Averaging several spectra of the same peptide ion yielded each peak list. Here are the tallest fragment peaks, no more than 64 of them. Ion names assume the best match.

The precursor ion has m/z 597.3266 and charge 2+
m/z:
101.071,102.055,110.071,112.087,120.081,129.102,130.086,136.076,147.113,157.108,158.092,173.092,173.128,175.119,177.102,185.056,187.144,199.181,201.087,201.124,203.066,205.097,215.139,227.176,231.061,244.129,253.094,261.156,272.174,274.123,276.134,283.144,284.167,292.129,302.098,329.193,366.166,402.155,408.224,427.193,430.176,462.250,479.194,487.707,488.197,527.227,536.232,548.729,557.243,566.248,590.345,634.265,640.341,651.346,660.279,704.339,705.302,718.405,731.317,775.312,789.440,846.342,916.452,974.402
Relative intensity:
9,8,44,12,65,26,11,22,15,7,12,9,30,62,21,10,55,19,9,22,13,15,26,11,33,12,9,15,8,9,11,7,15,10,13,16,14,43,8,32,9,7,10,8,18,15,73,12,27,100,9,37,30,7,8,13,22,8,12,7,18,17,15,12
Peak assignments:
120.08 Imm-F
175.12 y_1
177.10 a_2
789.44 y_7
205.10 b_2
112.09 Imm-R-NH3
158.09 y_1-NH3
292.13 b_3
101.07 Imm-Q
590.35 y_5
718.41 y_6
462.25 y_4
157.11 y_1-H2O
Proposed sequence: GFSLAQKMVGR
Reliability: high
Modified residues: none | Elemental formula: C52H88N16O14S | Calculated monoisotopic mass: 1192.6387 Da | Bonds covered: 7 of 10 | Protein match: Aconitate hydratase B (acnB, P36683) | Species: Escherichia coli | Residues the ladder does not order: G1-F2, M8-G10

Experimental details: Taxonomy: Escherichia coli. Note that fragmentation was by HCD.